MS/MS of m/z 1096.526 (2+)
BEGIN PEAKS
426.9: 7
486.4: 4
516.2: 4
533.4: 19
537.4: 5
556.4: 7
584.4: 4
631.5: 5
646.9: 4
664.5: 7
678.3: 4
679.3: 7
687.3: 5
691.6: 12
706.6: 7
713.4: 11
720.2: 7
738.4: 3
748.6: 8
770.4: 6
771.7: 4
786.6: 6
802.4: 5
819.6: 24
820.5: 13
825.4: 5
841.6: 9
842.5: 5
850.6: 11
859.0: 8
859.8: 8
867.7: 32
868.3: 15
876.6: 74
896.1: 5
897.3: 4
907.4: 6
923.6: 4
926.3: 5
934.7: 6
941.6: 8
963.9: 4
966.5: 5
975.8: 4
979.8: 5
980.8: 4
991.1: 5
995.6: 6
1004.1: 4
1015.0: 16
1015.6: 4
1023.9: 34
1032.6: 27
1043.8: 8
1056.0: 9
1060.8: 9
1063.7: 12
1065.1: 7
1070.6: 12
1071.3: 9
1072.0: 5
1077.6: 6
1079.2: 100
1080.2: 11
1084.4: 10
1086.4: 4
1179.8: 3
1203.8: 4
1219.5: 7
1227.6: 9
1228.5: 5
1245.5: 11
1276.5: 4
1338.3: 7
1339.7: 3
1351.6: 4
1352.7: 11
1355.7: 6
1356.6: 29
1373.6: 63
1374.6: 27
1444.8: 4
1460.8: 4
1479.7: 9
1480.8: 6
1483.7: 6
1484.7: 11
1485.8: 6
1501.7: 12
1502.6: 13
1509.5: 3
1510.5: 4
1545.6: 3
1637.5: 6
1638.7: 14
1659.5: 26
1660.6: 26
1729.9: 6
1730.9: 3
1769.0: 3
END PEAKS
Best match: no reliable match
Observed mass: 2191.037 Da

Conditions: Taxonomy: Serendipita vermifera MAFF 305830. Conditions of this sample: method: 2D LC-MS/MS, LTQ Orbitrap. Digestion of the proteins employed trypsin. Expect fragment mass errors of up to 0.5 m/z.